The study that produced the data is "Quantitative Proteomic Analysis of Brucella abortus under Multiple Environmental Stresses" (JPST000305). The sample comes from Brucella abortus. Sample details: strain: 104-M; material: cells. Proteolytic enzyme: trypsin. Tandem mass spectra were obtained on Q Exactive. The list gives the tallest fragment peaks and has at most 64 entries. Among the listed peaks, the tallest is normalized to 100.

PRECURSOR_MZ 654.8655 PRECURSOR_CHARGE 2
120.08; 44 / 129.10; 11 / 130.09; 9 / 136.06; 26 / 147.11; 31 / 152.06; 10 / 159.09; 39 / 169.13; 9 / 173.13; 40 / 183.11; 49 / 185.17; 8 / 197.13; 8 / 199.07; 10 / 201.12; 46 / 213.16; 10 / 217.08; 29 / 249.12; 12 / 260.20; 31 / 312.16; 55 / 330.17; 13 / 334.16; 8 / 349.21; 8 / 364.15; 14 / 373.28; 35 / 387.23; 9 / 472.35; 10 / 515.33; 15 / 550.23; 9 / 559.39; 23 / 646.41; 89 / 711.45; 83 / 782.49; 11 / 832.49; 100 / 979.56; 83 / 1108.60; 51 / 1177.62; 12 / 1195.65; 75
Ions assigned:
y1 +K 147.11
y2 +L 260.20
y3 +I 373.28
y4 +V 472.35
y5 +S 559.39
y6 +S 646.41
y7 +W 832.49
y8 +F 979.56
y9 +E 1108.60
y10 +S 1195.65
b2 +IS 201.12
b3 +E 330.17
y1-H2O 129.10
y1-NH3 130.09
y10-H2O 1177.62
b2-H2O 183.11
b3-H2O 312.16
a2 173.13
internal VI-CO 185.17
internal SE-H2O 199.07
internal VI 213.16
internal SE 217.08
internal FW 334.16
internal SEF 364.15
internal SSVI 387.23
internal SEFW 550.23
imm(F) 120.08
imm(W) 159.09
Top candidate: ISEFWSSVILK (99%)
Mods: none
Molecular formula: C63H97N13O17
Theoretical neutral mass: 1307.7125 Da
Intensity explained: 84%
Source protein: Uncharacterized protein (BruAb2_0335, Q579B8)
Location: 52-62
Protein's organism: Brucella abortus
Neutral mass: 1307.716 Da
Residues the ladder does not order: none